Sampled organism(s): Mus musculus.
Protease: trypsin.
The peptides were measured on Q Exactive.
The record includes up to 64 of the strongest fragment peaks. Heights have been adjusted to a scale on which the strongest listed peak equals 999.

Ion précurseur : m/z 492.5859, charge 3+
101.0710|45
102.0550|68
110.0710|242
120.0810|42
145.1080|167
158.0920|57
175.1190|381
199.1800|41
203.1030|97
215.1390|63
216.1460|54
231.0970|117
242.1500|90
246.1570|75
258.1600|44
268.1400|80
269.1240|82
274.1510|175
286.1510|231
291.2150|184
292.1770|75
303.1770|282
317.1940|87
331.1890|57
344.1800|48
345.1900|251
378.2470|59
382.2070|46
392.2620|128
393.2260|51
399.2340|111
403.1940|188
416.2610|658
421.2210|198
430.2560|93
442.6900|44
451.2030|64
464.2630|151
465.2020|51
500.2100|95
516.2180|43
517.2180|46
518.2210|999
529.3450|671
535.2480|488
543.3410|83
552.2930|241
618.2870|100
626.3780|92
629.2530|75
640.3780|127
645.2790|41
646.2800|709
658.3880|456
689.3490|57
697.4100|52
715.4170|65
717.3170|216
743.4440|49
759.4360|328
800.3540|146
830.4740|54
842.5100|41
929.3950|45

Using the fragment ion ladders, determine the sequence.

For precursor m/z 492.5859 and charge 3+: neutral mass 1474.736 Da.

y ladder, read from the C-terminal end, beginning with water plus a proton (19.018):
y1 175.1190: +156.1012 = R
y2 303.1770: +128.0580 = Q
y3 416.2610: +113.0840 = L/I
y4 529.3450: +113.0840 = L/I
y5 658.3880: +129.0430 = E
y6 759.4360: +101.0480 = T
y7 830.4740: +71.0380 = A
The whole peptide (MH+) lies 645.27 above the last y ion, matching an unresolved gap

b ions read from the N-terminal end; the starting point is a proton (1.007):
b1 274.1510: +273.1437 = E with the terminal +144.10
b2 403.1940: +129.0430 = E
b3 518.2210: +115.0270 = D
b4 646.2800: +128.0590 = Q
b5 717.3170: +71.0370 = A

Answer: the peptide is (itraq4)-EEDQATEILQR, with calculated mass 1474.739 Da. The steps do not tell L from I, so the letters chosen there are not shown by the ladders.

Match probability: 99%
Annotation: [(101.0710, "immonium Q"), (102.0550, "immonium E"), (145.1080, "intact tag"), (158.0920, "y1-17"), (175.1190, "y1"), (203.1030, "internal-TE-28"), (231.0970, "internal-TE"), (242.1500, "internal-LQ"), (246.1570, "a1"), (274.1510, "b1"), (286.1510, "y2-17"), (303.1770, "y2"), (344.1800, "internal-TEI"), (399.2340, "y3-17"), (403.1940, "b2"), (416.2610, "y3"), (500.2100, "b3-18"), (518.2210, "b3"), (529.3450, "y4"), (618.2870, "a4"), (629.2530, "b4-17"), (640.3780, "y5-18"), (646.2800, "b4"), (658.3880, "y5"), (717.3170, "b5"), (759.4360, "y6"), (800.3540, "b6-18"), (830.4740, "y7"), (929.3950, "b7-18")]